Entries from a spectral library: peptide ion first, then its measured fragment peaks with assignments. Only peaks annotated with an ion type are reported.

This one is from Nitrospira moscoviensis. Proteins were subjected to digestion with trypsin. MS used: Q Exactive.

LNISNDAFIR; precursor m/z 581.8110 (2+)
86.097 100 immonium L/I
120.080 18 immonium F
158.092 4 y1-NH3
175.118 40 y1
200.138 20 a2
211.107 18 b2-NH3
228.133 66 b2
271.175 3 y2-NH3
288.201 4 y2
435.269 5 y3
506.307 26 y4
621.333 7 y5
735.374 14 y6
822.406 43 y7
935.490 18 y8
ID confidence: 99%

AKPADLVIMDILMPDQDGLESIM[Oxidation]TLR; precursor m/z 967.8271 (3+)
200.138 20 b2
201.122 8 internal-SI
213.086 35 internal-PD
229.117 8 internal-DL
244.092 9 internal-DQ
247.073 10 internal-MD
284.123 26 internal-PAD
288.202 10 y2
341.144 35 internal-PDQ
360.157 30 internal-IMD
389.249 16 y3
397.208 37 internal-PADL
456.170 51 internal-PDQD
472.287 10 y4-CH4SO
473.240 14 internal-IMDI
496.274 55 internal-PADLV
513.191 9 internal-PDQDG
527.778 14 b10²⁺
536.281 24 y4
596.337 11 b6
609.358 29 internal-PADLVI
649.366 11 y5
672.401 41 y6-CH4SO
695.405 25 b7
713.862 13 y13-CH4SO²⁺
736.397 47 y6
745.858 29 y13²⁺
801.441 33 y7-CH4SO
808.489 29 b8
811.376 8 y14²⁺
865.440 49 y7
914.524 10 y8-CH4SO
939.533 13 b9
971.549 56 y9-CH4SO
978.521 11 y8
1035.544 52 y9
1054.554 78 b10
1086.575 28 y10-CH4SO
1150.569 26 y10
1167.640 57 b11
1214.632 22 y11-CH4SO
1261.601 8 y11-NH3
1278.621 16 y11
1280.719 28 b12
1329.660 14 y12-CH4SO
1393.658 15 y12
1411.760 16 b13
1426.710 100 y13-CH4SO
1490.709 79 y13
1557.752 11 y14-CH4SO
ID confidence: 99%